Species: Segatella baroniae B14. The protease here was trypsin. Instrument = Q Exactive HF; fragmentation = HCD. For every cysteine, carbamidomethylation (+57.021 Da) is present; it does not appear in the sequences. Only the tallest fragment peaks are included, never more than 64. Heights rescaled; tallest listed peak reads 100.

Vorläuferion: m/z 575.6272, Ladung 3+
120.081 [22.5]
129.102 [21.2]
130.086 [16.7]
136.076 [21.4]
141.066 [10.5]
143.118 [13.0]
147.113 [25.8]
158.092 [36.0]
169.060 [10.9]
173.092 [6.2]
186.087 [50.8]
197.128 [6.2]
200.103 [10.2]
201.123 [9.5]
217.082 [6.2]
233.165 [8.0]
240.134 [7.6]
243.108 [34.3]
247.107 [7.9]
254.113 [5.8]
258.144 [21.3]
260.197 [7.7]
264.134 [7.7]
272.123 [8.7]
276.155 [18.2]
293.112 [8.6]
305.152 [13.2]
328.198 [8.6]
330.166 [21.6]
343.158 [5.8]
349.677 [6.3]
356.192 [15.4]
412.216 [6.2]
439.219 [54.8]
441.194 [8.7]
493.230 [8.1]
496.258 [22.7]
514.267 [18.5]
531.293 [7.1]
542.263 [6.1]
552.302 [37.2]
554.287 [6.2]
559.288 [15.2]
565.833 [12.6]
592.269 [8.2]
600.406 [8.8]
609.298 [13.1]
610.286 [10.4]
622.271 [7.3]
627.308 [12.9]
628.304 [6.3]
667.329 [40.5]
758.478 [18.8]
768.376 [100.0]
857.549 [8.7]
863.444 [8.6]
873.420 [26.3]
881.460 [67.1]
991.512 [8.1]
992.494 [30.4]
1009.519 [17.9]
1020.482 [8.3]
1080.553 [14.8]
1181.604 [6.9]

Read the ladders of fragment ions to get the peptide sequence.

The precursor appears at m/z 575.6272 with charge 3+; its neutral mass is 1723.860 Da.

y series, C-terminal end first, starting from the mass of water plus a proton (19.018):
y1 147.113: +128.095 = K
y2 276.155: +129.042 = E
y3 439.219: +163.064 = Y
y4 552.302: +113.083 = L/I
y5 667.329: +115.027 = D
y6 768.376: +101.047 = T
y7 881.460: +113.084 = L/I
y8 1009.519: +128.059 = Q
y9 1080.553: +71.034 = A
y10 1181.604: +101.051 = T
From the end of the y ladder to the whole peptide (MH+): 543.26 = a gap, not read here

From the N-terminus, the b series, with one proton (1.007) as its origin:
b2 186.087: +185.080 = perhaps A + N, or G + Q (order unknown)
b3 243.108: +57.021 = G
b4 356.192: +113.084 = L/I

Given the precursor mass, the b ion at 356.192 and the y ion at 1181.604 break bonds that are 188.08 apart: perhaps G + M, or S + T (order unknown)

Reading, N- to C-terminus: [185.080]GL[188.08]TAQLTDLYEK (unresolved stretches are given as masses). L = Leu or Ile.

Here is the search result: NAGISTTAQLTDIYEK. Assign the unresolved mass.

185.080 = NA (calculated 185.080)
188.08 = ST (calculated 188.080)
Calculated mass 1723.863 Da; observed 1723.860 Da.

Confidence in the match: 0.99
Assignments: {"768.376": "y6", "881.460": "y7", "439.219": "y3", "186.087": "b2", "667.329": "y5", "552.302": "y4", "158.092": "a2", "243.108": "b3", "992.494": "y8-NH3", "147.113": "y1", "496.258": "y8-H2O++", "330.166": "internal-LTD", "136.076": "immonium Y", "258.144": "y2-H2O", "129.102": "y1-H2O", "276.155": "y2", "1009.519": "y8", "130.086": "y1-NH3", "356.192": "b4", "1080.553": "y9", "627.308": "b7-H2O", "169.060": "b2-NH3", "200.103": "internal-AQ", "201.123": "internal-IS", "863.444": "y7-H2O", "328.198": "a4", "293.112": "internal-YE", "493.230": "internal-TDIY", "991.512": "y8-H2O", "1181.604": "y10", "173.092": "internal-TA", "217.082": "internal-TD"}